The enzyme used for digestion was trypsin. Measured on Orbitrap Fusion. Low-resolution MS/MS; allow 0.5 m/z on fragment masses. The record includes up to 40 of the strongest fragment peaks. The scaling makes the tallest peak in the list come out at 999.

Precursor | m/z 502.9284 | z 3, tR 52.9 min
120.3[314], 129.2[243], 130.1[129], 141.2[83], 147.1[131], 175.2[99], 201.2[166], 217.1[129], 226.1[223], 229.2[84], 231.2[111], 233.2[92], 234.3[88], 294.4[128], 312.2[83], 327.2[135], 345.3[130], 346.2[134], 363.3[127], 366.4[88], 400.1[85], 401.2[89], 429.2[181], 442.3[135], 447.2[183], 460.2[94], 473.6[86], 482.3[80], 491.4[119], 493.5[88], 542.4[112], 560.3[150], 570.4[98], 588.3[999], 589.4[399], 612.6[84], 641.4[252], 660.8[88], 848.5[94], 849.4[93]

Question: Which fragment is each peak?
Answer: y1 at 147.1 | y3 at 363.3 | y4 at 491.4 | y5 at 588.3 | y7 at 848.5 | b2 at 231.2 | b3 at 346.2 | b4 at 447.2 | b5 at 560.3 | b8^2 at 460.2 | y1-18 at 129.2 | y3-18 at 345.3 | y5-18 at 570.4 | b4-18 at 429.2 | b5-18 at 542.4 | b6-18 at 641.4 | immonium F at 120.3 | y5 isotope at 589.4

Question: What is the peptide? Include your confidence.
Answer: TEDTIVFLPQTDK [very high]

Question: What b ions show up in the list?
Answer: b2, b3, b4, b5 and b8.

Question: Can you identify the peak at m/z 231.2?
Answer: m/z 231.2 is identified as b2, representing the first 2 residues (TE), charge 1+.